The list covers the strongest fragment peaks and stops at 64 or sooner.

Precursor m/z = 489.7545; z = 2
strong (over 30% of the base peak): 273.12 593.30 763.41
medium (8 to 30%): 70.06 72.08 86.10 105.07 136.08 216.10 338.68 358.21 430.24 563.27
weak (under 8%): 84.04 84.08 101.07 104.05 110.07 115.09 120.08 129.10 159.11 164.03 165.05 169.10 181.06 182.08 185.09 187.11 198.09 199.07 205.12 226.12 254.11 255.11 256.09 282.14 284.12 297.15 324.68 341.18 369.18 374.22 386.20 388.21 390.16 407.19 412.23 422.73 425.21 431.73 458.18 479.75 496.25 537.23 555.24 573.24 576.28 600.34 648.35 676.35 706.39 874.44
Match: SQGLPASRY [0.99]
Monoisotopic mass: 977.4930 Da
Precursor error: +1.4 ppm
Intensity explained: 66%
Bonds covered: 6 of 8
Protein: Nuclear receptor corepressor 1 (NCOR1, O75376)
Protein's organism: Homo sapiens
Precursor neutral mass: 977.494 Da
Peak identities: [(593.30, "y(5)"), (763.41, "y(7)"), (273.12, "b(3)"), (216.10, "b(2)"), (86.10, "imm(L/I)"), (70.06, "imm(P)"), (136.08, "imm(Y)"), (358.21, "a(4)"), (256.09, "b(3)-NH3"), (182.08, "y(1)"), (576.28, "y(5)-NH3"), (297.15, "y(5)(2+)"), (199.07, "b(2)-NH3"), (84.04, "imm(Q-NH3)"), (101.07, "imm(Q)"), (169.10, "int. PA"), (425.21, "y(3)"), (496.25, "y(4)"), (412.23, "int. PASR"), (706.39, "y(6)"), (198.09, "b(2)-H2O"), (874.44, "y(8)-NH3"), (386.20, "b(4)"), (255.11, "b(3)-H2O")]

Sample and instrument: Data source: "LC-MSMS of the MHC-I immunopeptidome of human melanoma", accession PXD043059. Species of origin: Homo sapiens. Experimental condition: extract: MHC class I immunoprecipitated peptides. A protease was not used on the sample before the peptides were measured. Which instrument? orbitrap.